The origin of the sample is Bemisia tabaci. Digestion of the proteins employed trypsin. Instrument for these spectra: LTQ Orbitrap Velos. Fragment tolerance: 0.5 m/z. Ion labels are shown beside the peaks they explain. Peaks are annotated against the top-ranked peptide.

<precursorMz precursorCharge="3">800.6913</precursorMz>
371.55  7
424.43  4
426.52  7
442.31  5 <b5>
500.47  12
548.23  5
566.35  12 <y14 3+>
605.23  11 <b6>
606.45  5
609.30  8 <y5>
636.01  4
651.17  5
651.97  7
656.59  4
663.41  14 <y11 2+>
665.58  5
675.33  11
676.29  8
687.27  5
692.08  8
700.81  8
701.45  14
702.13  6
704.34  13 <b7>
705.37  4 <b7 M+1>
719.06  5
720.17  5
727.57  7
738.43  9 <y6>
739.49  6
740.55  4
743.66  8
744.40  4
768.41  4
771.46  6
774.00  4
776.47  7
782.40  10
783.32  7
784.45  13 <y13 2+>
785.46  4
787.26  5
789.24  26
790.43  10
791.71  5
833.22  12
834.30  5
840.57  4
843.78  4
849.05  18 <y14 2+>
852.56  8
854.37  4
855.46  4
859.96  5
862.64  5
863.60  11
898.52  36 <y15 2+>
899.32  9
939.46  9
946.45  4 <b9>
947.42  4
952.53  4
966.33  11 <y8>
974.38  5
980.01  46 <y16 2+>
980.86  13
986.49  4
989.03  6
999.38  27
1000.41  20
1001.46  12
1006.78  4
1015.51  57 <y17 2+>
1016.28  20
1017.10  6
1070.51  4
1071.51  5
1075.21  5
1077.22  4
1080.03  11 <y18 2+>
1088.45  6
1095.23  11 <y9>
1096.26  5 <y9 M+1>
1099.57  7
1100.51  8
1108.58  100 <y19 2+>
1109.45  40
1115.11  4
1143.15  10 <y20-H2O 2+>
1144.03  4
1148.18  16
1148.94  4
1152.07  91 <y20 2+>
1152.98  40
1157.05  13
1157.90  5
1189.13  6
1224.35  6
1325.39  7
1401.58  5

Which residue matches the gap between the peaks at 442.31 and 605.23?
The separation is 162.92, consistent with tyrosine (Y) at residue mass 163.06.

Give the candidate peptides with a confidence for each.
PSGEAYVELETEEDLENAC[Methylthio]KK
Estimated probability: 99%

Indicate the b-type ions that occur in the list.
b5, b6, b7 and b9.

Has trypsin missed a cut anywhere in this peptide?
1: after K20.

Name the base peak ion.
Peak at m/z 1108.58, assigned y19 2+: the last 19 residues (GEAYVELETEEDLENACKK), charge 2+.

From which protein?
RRM domain-containing protein (BEMITA_LOCUS3482, A0A9P0CDV2), residues 147 to 167.